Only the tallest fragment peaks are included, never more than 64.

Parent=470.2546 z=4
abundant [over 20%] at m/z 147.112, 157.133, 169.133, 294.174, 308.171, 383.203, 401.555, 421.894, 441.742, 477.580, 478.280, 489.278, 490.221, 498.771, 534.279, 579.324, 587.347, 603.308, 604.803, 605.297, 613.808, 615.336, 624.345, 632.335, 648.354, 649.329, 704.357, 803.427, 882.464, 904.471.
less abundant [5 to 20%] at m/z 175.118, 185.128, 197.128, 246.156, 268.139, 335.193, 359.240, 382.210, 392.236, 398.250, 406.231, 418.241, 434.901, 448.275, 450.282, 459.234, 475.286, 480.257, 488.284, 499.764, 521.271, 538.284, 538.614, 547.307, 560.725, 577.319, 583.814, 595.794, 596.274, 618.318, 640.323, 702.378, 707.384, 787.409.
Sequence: [-17.0265]-QRPLHPVANPHAEISTK (almost certain, 99%)
Elemental formula: C83H132N26O24
Error: -0.8 ppm
Share of listed intensity explained: 36%
Bonds covered: 11 of 16
Source protein: Cell growth-regulating nucleolar protein (LYAR, Q9NX58)
Position in protein: 152-168
Order not fixed by the main ion series: Q1-R2, P3-L4, A8-N9, P10-H11, S15-T16
Ion assignments: y1 = 147.112 | b2 = 268.139 | b5(2+) = 308.171 | y3 = 335.193 | internal PVAN = 382.210 | b7(2+) = 406.231 | y12(3+) = 421.894 | y8(2+) = 441.742 | y4 = 448.275 | a4 = 450.282 | b13(3+) = 477.580 | b4 = 478.280 | b9(2+) = 498.771 | y10(2+) = 534.279 | y5 = 577.319 | y11(2+) = 583.814 | b5 = 615.336 | y12(2+) = 632.335 | y6 = 648.354 | y8 = 882.464

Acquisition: The biological source of the sample is Homo sapiens. Conditions of this sample: strain: NB4; material: cells; medium: RPMI-1640; method: label-free nanoLC-MS/MS, Q Exactive, Top10 HCD. Acquired with HCD fragmentation.